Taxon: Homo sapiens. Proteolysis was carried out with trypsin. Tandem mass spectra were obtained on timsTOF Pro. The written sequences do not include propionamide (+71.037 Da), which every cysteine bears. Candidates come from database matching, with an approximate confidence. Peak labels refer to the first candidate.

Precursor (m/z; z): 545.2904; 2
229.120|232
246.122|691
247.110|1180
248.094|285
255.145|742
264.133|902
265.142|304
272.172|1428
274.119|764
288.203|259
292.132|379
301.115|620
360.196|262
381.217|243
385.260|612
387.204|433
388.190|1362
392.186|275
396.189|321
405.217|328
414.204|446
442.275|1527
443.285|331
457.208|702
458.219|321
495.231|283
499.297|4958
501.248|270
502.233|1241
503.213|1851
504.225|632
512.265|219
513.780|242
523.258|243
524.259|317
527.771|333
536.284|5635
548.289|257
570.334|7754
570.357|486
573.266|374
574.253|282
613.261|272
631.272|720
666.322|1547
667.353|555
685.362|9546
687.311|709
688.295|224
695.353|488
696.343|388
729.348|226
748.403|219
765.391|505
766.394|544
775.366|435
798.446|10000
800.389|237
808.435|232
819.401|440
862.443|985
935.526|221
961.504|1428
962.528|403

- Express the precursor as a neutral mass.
  Multiplying (m/z − 1.00728) by 2 gives a neutral mass of 1088.566 Da.

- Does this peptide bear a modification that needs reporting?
  Modifications to report: none.

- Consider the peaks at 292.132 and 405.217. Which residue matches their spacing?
  The peaks are 113.085 apart, matching leucine or isoleucine (L/I) with residue mass 113.084.

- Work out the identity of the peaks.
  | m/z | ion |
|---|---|
| 272.172 | y2 |
| 385.260 | y3 |
| 442.275 | y4 |
| 499.297 | y5 |
| 570.334 | y6 |
| 685.362 | y7 |
| 798.446 | y8 |
| 961.504 | y9 |
| 292.132 | b2 |
| 405.217 | b3 |
| 255.145 | y2-NH3 |
| 667.353 | y7-H2O |
| 274.119 | b2-H2O |
| 387.204 | b3-H2O |
| 388.190 | b3-NH3 |
| 502.233 | b4-H2O |
| 503.213 | b4-NH3 |
| 573.266 | b5-H2O |
| 574.253 | b5-NH3 |
| 631.272 | b6-NH3 |
| 687.311 | b7-H2O |
| 688.295 | b7-NH3 |
| 800.389 | b8-H2O |
| 264.133 | a2 |
| 536.284 | p-H2O++ |
| 301.115 | int DAGG |

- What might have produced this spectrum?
  QYLDAGGIPR
Chance of being right: 99%